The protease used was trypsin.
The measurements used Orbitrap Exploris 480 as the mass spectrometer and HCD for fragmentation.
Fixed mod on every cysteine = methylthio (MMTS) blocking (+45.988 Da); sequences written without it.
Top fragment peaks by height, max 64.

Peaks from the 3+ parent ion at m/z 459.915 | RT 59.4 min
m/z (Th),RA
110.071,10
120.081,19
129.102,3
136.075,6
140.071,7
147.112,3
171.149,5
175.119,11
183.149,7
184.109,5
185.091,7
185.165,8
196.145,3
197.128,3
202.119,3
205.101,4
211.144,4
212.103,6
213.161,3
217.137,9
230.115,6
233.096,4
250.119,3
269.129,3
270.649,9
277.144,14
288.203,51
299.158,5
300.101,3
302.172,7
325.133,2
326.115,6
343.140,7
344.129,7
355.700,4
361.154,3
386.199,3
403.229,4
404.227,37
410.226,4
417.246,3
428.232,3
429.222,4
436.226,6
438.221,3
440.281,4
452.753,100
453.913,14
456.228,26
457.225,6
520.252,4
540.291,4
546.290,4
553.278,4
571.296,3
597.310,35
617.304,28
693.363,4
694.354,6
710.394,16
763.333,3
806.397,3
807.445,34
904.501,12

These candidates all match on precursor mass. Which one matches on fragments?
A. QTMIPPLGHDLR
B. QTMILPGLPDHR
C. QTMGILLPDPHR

Option A: QTMIPPLGHDLR. Looking at matched b and y ions, we get 17 for A, 6 for B and 3 for C.

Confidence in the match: 99%
Fragment annotation: immonium H at 110.071, y1 at 175.119, int IP-CO at 183.149, y3^2 at 202.119, int TM-CO at 205.101, int IP at 211.144, b2-H2O at 212.103, b2 at 230.115, int TM at 233.096, y4^2 at 270.649, y2 at 288.203, y5^2 at 299.158, b3-H2O at 343.140, b3-NH3 at 344.129, y6^2 at 355.700, b3 at 361.154, y3 at 403.229, y7^2 at 404.227, y8^2 at 452.753, precursor-H2O^3 at 453.913, b4-H2O at 456.228, int PLGHD at 520.252, y4 at 540.291, b5-H2O at 553.278, b5 at 571.296, y5 at 597.310, int PPLGHD at 617.304, y6-NH3 at 693.363, y6 at 710.394, y7 at 807.445, y8 at 904.501